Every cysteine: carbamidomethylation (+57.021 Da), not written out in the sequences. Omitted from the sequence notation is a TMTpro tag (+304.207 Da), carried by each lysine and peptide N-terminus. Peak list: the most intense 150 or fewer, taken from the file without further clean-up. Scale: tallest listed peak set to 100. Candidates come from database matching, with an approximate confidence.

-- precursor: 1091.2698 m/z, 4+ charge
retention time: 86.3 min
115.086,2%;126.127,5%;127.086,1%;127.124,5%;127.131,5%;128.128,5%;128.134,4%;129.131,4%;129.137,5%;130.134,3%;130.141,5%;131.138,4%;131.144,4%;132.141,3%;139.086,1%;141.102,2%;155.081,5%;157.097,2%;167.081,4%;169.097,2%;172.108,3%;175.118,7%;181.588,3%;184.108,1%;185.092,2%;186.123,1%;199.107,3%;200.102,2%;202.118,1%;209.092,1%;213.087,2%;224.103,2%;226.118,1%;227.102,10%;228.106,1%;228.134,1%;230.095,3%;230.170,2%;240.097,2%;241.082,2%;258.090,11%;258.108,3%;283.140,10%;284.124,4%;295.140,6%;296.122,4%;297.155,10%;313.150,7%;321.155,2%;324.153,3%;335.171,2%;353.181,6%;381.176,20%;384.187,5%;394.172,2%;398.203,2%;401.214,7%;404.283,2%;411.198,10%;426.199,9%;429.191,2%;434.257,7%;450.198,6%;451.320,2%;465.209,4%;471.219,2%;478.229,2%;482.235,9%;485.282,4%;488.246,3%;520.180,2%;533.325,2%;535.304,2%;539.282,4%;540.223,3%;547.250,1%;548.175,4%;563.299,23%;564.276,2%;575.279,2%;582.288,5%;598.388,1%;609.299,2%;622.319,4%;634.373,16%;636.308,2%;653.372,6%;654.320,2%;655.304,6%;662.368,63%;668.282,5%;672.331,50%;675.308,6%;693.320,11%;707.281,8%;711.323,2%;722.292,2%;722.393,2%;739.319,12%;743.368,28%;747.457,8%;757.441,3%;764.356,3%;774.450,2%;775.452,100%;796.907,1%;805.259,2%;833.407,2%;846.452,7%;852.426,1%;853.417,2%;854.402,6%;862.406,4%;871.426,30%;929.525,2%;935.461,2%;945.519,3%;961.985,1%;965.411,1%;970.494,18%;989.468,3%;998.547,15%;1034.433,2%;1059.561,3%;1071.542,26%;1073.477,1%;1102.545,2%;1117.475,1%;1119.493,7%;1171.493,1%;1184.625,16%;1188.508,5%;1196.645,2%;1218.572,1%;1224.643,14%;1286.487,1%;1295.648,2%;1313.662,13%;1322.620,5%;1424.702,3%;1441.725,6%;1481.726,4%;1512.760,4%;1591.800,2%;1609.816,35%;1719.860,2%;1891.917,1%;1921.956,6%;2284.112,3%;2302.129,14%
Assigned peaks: y1 +R = 175.118; y3 +PE = 401.214; y4 +S = 488.246; y5 +S = 575.279; y6 +P = 672.331; y7 +A = 743.368; y8 +Q = 871.426; y9 +V = 970.494; y10 +T = 1071.542; y11 +L = 1184.625; y12 +E = 1313.662; y13 +Q = 1441.725; y14 +A = 1512.760; y15 +P = 1609.816; y18 +PSQ = 1921.956; y22 = 2302.129; b1 +E = 434.257; b2 +E = 563.299; b3 +V = 662.368; b4 +I = 775.452; b6 +PG = 929.525; b9 +S[Phospho]PE = 1322.620; y3-NH3 = 384.187; y4-NH3 = 471.219; y6-H2O = 654.320; y6-NH3 = 655.304; y8-H2O = 853.417; y8-NH3 = 854.402; y12-H2O = 1295.648; y13-NH3 = 1424.702; y15-H2O = 1591.800; y16-H2O = 1719.860; y22-H2O = 2284.112; b4-H2O = 757.441; b7-H3PO4 = 998.547; b9-H3PO4 = 1224.643; b11-H3PO4 = 1481.726; b15-H3PO4 = 1891.917; a2 = 535.304; a3 = 634.373; a4 = 747.457; internal PG-CO = 127.086; internal AP-CO = 141.102; internal PG = 155.081; internal PS-CO = 157.097; internal PS-H2O = 167.081; internal AP = 169.097; internal QA-CO = 172.108; internal PS = 185.092; internal PE-CO = 199.107; internal QA = 200.102; internal PE-H2O = 209.092; internal QP = 226.118; internal PE = 227.102; internal VQ = 228.134; internal PC-CO = 230.095; internal QE-H2O = 240.097; internal PC = 258.090; internal QE = 258.108; internal PGQ = 283.140; internal GPE = 284.124; internal PSQ-H2O = 295.140; internal QAP = 297.155; internal PSQ = 313.150; internal PEP = 324.153; internal PGPE = 381.176; internal PGQQ = 411.198; internal PAQE = 426.199; internal PGPEP = 478.229; internal PGQQA = 482.235; internal PAQEL = 539.282; internal PCPGQ = 540.223; internal PGS[Phospho]PE = 548.175; internal PSQPAQ = 609.299; internal PCPGQQ = 668.282; reporter = 126.127; reporter = 127.124; reporter = 127.131; reporter = 128.128; reporter = 128.134; reporter = 129.131; reporter = 129.137; reporter = 130.134; reporter = 130.141; reporter = 131.138; reporter = 131.144; reporter = 132.141; internal PE isotope = 228.106
ID: EEVIPGS[Phospho]PEPCPGQQAPGPEPSQPAQELTVQAPSSPER [confident]
Modifications: phosphorylation on S7
Calculated monoisotopic mass: 4361.0484 Da
Precursor error: +0.4 ppm
Explained intensity: 81%
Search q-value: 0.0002
Taxon: Mus musculus
Measured neutral mass: 4361.050 Da

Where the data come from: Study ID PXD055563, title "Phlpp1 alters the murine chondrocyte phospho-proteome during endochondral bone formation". Organism: Mus musculus. Digestion of the proteins employed trypsin. Acquired on Orbitrap Fusion Lumos.